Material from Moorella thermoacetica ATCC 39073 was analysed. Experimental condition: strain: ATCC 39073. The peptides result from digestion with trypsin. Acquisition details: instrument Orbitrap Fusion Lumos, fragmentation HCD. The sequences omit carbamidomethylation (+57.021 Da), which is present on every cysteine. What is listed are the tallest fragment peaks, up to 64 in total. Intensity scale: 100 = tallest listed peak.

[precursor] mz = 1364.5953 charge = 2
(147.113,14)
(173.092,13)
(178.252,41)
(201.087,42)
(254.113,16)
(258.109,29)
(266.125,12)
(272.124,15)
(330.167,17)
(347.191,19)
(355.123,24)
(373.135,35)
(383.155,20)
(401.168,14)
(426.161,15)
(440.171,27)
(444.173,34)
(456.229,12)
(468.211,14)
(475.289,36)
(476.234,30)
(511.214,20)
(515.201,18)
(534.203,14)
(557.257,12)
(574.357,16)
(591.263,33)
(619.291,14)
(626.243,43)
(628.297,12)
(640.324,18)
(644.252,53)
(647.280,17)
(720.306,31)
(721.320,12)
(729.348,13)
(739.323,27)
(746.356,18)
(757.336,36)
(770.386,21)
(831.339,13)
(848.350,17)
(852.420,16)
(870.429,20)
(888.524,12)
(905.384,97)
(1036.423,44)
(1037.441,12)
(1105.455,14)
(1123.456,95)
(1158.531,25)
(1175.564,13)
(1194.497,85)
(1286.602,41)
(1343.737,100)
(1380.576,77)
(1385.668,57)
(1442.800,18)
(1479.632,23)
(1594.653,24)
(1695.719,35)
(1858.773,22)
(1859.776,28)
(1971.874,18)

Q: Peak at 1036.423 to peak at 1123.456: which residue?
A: The step is 87.033; serine (S) has residue mass 87.032 and matches it.

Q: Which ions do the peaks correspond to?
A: 147.113 -> y1; 347.191 -> y3; 476.234 -> y4; 591.263 -> y5; 720.306 -> y6; 905.384 -> y8; 1036.423 -> y9; 1123.456 -> y10; 1194.497 -> y11; 1380.576 -> y12; 1479.632 -> y13; 1594.653 -> y14; 1695.719 -> y15; 1858.773 -> y16; 1971.874 -> y17; 201.087 -> b2; 272.124 -> b3; 401.168 -> b4; 644.252 -> b7; 757.336 -> b8; 870.429 -> b9; 330.167 -> y3-NH3; 831.339 -> y7-NH3; 1105.455 -> y10-H2O; 254.113 -> b3-H2O; 383.155 -> b4-H2O; 511.214 -> b6-H2O; 626.243 -> b7-H2O; 739.323 -> b8-H2O; 852.420 -> b9-H2O; 173.092 -> a2; 258.109 -> internal-QE; 355.123 -> internal-QED-H2O; 373.135 -> internal-QED; 1859.776 -> y16 isotope

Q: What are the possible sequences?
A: EAAEGADILYTDVWASMGQEDEAEK (99%)

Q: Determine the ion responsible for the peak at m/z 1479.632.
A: The peak at m/z 1479.632 belongs to y13, i.e. the last 13 residues (VWASMGQEDEAEK), charge 1+.